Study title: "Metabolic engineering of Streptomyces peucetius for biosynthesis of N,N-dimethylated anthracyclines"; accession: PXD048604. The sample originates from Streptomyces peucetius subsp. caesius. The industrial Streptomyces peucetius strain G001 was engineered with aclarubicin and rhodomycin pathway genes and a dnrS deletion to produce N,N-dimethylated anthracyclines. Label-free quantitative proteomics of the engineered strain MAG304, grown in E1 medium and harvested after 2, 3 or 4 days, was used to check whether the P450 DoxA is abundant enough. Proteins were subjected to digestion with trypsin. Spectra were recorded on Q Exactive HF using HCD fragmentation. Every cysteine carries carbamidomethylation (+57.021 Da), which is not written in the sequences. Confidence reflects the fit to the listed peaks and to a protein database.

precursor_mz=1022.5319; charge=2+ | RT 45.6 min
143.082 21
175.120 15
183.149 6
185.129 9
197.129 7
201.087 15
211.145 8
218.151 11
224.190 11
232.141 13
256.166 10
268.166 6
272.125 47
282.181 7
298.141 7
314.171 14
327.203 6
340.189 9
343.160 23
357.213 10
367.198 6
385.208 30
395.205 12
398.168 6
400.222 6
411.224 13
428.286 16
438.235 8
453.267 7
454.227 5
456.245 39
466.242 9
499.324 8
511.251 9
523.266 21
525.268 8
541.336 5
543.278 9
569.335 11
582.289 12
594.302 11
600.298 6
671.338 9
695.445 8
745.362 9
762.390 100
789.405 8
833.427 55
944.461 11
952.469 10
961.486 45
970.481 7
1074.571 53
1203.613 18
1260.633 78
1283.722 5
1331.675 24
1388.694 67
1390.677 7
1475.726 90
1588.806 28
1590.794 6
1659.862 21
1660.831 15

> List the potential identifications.
AAEIALSGAGEIQAPAAGAYGR
Certainty: 99%

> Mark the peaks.
175.120 y1
232.141 y2
395.205 y3
466.242 y4
523.266 y5
594.302 y6
762.390 y8
833.427 y9
961.486 y10
1074.571 y11
1203.613 y12
1260.633 y13
1331.675 y14
1388.694 y15
1475.726 y16
1588.806 y17
1659.862 y18
143.082 b2
272.125 b3
385.208 b4
456.245 b5
569.335 b6
970.481 b11
745.362 y8-NH3
944.461 y10-NH3
367.198 b4-H2O
438.235 b5-H2O
952.469 b11-H2O
357.213 a4
541.336 a6
185.129 int IA
201.087 int AE
314.171 int AEI

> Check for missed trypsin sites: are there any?
Zero.

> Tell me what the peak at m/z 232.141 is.
m/z 232.141 represents y2, namely the last 2 residues (GR), charge 1+.